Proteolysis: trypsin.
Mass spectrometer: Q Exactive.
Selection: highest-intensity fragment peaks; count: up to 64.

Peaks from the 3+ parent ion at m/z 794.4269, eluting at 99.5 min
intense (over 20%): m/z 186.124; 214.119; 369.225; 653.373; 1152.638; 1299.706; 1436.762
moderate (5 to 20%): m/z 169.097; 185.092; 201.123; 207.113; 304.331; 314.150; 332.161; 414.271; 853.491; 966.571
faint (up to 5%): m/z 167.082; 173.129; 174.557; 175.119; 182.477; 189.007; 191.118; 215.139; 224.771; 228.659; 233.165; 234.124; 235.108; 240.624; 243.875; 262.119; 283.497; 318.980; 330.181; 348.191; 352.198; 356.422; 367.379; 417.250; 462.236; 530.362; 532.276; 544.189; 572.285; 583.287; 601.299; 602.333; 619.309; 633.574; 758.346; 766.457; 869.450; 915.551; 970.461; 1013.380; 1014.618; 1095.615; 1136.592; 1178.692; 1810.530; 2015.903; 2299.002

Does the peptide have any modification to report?
Nope.

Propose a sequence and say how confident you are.
NVPSFLSSIHFGEISLGQVPPR
Estimated confidence: 99%

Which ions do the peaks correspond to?
175.119 y1 +R, 369.225 y3 +PP, 653.373 y6 +GQV, 766.457 y7 +L, 853.491 y8 +S, 966.571 y9 +I, 1095.615 y10 +E, 1152.638 y11 +G, 1299.706 y12 +F, 1436.762 y13 +H, 214.119 b2 +NV, 352.198 y3-NH3, 186.124 a2, 167.082 internal-PS-H2O, 173.129 internal-LS-CO, 185.092 internal-PS, 201.123 internal-LS, 207.113 internal-SF-CO, 235.108 internal-SF, 314.150 internal-PSF-H2O, 330.181 internal-SFL-H2O, 332.161 internal-PSF, 348.191 internal-SFL, 532.276 internal-PSFLS, 619.309 internal-PSFLSS

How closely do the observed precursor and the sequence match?
Since the calculated m/z is 794.4253, the error works out to +2.1 ppm.